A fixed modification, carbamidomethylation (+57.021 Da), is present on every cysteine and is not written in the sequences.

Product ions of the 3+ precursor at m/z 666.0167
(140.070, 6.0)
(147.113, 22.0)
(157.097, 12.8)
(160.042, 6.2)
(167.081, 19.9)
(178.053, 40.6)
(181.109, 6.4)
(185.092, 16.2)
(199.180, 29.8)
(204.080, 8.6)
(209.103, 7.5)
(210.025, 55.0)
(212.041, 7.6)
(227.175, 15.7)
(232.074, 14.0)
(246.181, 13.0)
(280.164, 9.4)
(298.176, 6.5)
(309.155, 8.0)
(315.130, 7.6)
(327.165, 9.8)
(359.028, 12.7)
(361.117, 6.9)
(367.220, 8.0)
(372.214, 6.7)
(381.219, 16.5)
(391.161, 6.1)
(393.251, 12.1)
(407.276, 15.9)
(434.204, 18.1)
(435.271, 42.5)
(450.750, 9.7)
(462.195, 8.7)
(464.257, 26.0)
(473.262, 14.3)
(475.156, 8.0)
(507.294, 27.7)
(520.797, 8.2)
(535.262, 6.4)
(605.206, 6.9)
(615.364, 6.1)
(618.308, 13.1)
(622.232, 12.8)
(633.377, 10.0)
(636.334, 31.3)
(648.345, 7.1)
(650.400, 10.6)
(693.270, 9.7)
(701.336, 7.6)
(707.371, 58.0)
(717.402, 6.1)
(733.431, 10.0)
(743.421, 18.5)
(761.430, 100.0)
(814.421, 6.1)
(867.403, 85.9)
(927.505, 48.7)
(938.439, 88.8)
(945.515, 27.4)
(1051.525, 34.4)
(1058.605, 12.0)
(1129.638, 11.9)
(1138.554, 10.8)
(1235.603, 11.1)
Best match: LLAHPTQPSLACAENFVK
Confidence: 99%
Modified residues: only the fixed ones; Theoretical neutral mass: 1995.0248 Da; Mass error: +1.7 ppm; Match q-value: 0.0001; Measured neutral mass: 1995.028 Da; Order not fixed by the main ion series: A3-H4, P5-T6
Identified fragments:
147.113	y1
246.181	y2
393.251	y3
507.294	y4
636.334	y5
707.371	y6
867.403	y7
434.204	y7^2+
938.439	y8
1051.525	y9
1138.554	y10
1235.603	y11
618.308	y11^2+
227.175	b2
435.271	b4
633.377	b6
761.430	b7
381.219	b7^2+
945.515	b9
473.262	b9^2+
1058.605	b10
1129.638	b11
615.364	b6-H2O
743.421	b7-H2O
372.214	b7-H2O^2+
927.505	b9-H2O
464.257	b9-H2O^2+
520.797	b10-H2O^2+
199.180	a2
407.276	a4
733.431	a7
157.097	internal PS-CO
167.081	internal PS-H2O
181.109	internal AH-CO
185.092	internal PS
204.080	internal AC-CO
209.103	internal AH
232.074	internal AC
280.164	internal PSL-H2O
298.176	internal PSL
309.155	internal PTQ-H2O
315.130	internal AEN
327.165	internal PTQ
361.117	internal CAE
391.161	internal ENF
462.195	internal AENF
475.156	internal CAEN

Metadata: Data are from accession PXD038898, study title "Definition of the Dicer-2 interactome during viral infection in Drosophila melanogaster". Species: Drosophila melanogaster. Experimental condition: material: whole adult flies; extract: anti-GFP immunoprecipitate. Proteolysis was carried out with trypsin. Instrument | Q Exactive.